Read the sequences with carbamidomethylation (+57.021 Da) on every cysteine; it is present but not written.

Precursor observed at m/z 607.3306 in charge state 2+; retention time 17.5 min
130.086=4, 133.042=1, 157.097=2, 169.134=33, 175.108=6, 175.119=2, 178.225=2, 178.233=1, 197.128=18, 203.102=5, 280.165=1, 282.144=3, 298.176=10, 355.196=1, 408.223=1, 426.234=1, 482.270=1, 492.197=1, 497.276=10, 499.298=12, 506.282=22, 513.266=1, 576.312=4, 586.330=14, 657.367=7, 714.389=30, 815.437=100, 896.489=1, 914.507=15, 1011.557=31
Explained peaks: 815.44 [y9] | 169.13 [internal PV-CO] | 1011.56 [y11] | 714.39 [y8] | 506.28 [y11++] | 197.13 [internal PV] | 914.51 [y10] | 586.33 [y6] | 499.30 [y5] | 497.28 [y11-H2O++] | 298.18 [internal TPV] | 657.37 [y7] | 175.11 [a2] | 203.10 [b2] | 282.14 [b3-H2O] | 175.12 [y1] | 280.17 [internal TPV-H2O] | 408.22 [y9++] | 896.49 [y10-H2O] | 355.20 [internal PVTG] | 426.23 [internal PVTGA] | 513.27 [internal PVTGAS]
What it could be:
1. TTPVTGASPGGLR (prob. 0.99)
Modified residues: none
Theoretical neutral mass: 1212.6463 Da
Explained intensity: 95%
Bond coverage: 8 of 12
Organism: Homo sapiens
Observed mass: 1212.647 Da
Specificity: one end was not made by the enzyme
Residues whose order the peaks leave open: P9-L12

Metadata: Taxonomy: Homo sapiens. The protease used was trypsin. Spectra were recorded on Orbitrap Fusion using HCD fragmentation.